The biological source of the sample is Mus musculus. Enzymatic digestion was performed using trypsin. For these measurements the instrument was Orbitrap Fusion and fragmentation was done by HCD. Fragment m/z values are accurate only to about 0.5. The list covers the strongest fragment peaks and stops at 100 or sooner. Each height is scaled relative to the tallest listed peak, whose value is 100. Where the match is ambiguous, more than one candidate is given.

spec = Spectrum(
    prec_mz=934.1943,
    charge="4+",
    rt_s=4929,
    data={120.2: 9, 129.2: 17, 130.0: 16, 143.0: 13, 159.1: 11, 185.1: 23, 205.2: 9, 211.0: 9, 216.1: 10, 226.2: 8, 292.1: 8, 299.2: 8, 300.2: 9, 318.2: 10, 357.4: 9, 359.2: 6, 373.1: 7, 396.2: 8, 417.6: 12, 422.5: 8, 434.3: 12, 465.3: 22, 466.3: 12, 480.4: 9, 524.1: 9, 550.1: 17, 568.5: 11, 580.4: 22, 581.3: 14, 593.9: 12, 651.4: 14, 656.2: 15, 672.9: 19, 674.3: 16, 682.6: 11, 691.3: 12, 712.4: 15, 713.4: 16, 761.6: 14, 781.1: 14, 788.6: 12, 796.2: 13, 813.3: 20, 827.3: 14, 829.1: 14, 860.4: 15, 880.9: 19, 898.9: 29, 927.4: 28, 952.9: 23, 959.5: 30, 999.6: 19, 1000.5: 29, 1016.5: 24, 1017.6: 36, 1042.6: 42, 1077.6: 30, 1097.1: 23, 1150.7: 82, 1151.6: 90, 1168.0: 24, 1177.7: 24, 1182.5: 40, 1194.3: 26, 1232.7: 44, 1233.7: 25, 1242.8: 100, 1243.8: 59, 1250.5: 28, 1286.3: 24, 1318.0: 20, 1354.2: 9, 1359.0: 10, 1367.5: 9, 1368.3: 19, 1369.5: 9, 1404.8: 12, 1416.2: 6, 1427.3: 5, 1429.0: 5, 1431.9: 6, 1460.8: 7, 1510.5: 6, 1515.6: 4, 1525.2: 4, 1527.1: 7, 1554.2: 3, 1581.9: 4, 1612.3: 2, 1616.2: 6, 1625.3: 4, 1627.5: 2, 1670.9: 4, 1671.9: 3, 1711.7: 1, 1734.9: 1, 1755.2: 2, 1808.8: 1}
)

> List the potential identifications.
TPTHEM(+15.99)FVGFSPSPVAQPHSSAGLNVDFESVFGNK
Confidence: near certain, 98%
Other possibilities: none close

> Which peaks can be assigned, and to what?
| m/z | ion |
|---|---|
| 120.2 | Imm-F |
| 129.2 | y1-H2O |
| 300.2 | b3 |
| 318.2 | y3 |
| 357.4 | b6++ |
| 465.3 | y4 |
| 480.4 | b8++ |
| 651.4 | y6 |
| 674.3 | b12++ |
| 713.4 | b6 |
| 827.3 | b24+++ |
| 829.1 | y24+++ |
| 860.4 | b7 |
| 927.4 | y8 |
| 959.5 | b8 |
| 1016.5 | b9 |
| 1042.6 | y9 |
| 1150.7 | y22++ |
| 1194.3 | y23++ |
| 1232.7 | b11-H2O |
| 1233.7 | b11-H2O isotope |
| 1242.8 | y24++ |
| 1250.5 | b11 |
| 1286.3 | y25++ |
| 1429.0 | y28-H2O++ |
| 1670.9 | y16 |
| 1671.9 | y16 isotope |

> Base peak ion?
m/z 1242.8 = y24++; the last 24 residues (PSPVAQPHSSAGLNVDFESVFGNK), charge 2+.